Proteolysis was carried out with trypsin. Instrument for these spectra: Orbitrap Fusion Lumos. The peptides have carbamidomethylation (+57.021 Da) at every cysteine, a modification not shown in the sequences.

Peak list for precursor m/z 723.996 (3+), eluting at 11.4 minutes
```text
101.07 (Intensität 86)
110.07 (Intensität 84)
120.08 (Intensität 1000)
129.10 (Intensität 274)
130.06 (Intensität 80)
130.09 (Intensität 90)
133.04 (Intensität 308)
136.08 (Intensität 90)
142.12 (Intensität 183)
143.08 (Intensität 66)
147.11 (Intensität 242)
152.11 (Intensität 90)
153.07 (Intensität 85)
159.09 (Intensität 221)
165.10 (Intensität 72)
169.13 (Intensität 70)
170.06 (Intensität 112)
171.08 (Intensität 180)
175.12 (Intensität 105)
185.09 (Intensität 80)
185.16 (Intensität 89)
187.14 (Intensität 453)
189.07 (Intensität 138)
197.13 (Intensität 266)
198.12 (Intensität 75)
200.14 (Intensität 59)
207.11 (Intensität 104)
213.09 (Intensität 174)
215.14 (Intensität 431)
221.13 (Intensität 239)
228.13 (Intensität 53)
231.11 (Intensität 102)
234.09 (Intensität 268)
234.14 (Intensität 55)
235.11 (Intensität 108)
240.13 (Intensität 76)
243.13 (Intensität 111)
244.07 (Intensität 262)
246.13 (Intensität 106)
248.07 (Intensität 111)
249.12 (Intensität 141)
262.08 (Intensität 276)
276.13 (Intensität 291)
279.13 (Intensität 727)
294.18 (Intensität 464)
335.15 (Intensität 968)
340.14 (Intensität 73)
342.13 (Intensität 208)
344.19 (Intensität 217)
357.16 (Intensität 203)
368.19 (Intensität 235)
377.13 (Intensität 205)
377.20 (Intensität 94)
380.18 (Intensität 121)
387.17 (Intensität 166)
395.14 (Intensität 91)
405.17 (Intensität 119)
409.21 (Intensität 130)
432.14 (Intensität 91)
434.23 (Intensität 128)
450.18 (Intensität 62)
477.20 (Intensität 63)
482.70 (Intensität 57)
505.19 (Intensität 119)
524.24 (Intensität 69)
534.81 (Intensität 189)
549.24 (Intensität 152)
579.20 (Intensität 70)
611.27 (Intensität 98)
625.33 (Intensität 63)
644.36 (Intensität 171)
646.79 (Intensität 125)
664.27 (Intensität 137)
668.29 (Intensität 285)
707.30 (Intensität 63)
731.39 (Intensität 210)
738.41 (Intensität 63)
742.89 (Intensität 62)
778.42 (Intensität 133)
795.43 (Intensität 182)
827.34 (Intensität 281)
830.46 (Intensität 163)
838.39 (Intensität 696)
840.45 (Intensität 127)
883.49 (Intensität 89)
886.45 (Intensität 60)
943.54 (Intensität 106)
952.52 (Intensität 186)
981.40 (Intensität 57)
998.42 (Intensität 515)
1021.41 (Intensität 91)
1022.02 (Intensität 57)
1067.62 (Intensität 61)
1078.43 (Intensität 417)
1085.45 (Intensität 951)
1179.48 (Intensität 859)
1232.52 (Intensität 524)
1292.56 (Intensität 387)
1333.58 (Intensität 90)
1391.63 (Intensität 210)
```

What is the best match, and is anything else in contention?
CTLEFQVITGGHYDVDCR
Posterior probability: 99%

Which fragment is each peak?
175.12 y1+, 335.15 y2+, 450.18 y3+, 549.24 y4+, 664.27 y5+, 827.34 y6+, 482.70 y7++, 1021.41 y8+, 1078.43 y9+, 1179.48 y10+, 1292.56 y11+, 646.79 y11++, 1391.63 y12+, 262.08 b2+, 998.42 b17++, 244.07 b2-H2O+, 357.16 b3-H2O+, 133.04 a1+, 234.09 a2+, 387.17 int. EFQ-H2O, 405.17 int. EFQ, 101.07 Q immonium, 110.07 H immonium, 120.08 F immonium, 136.08 Y immonium

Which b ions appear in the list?
b2 and b17.

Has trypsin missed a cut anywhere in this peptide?
The peptide contains none.